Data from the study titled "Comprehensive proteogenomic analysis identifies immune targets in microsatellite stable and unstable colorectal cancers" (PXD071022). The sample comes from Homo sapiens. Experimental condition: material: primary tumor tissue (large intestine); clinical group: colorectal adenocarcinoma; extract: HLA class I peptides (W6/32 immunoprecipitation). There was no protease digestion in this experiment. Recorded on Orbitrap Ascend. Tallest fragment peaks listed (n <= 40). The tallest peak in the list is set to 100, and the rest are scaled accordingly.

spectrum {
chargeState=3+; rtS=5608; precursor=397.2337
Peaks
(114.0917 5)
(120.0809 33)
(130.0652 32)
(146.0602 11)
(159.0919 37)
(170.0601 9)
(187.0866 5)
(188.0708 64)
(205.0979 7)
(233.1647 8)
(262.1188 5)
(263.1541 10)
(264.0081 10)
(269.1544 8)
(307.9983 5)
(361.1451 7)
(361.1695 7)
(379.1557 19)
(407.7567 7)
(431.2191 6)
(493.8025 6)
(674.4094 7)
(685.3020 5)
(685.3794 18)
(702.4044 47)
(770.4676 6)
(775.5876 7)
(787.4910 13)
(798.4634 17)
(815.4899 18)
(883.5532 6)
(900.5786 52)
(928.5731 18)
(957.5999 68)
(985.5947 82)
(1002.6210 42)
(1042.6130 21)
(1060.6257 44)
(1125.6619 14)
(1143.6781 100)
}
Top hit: FLRERLLGW
Confidence in the match: near certain, 99%
Could also be: none close
Calculated monoisotopic mass: 1188.6768 Da
Mass error: +2.1 ppm
Matched intensity: 51%
Cleavages seen: 5 of 8
Protein: Apoptosis regulator BAX (BAX, Q07812)
Residues: 143-151
Precursor neutral mass: 1188.679 Da
Assignments:
205.10	y1
262.12	y2
1042.61	y8
702.40	b5
815.49	b6
928.57	b7
985.59	b8
187.09	y1-H2O
685.38	b5-NH3
798.46	b6-NH3
233.16	a2
674.41	a5
787.49	a6
900.58	a7
957.60	a8
120.08	imm. F
159.09	imm. W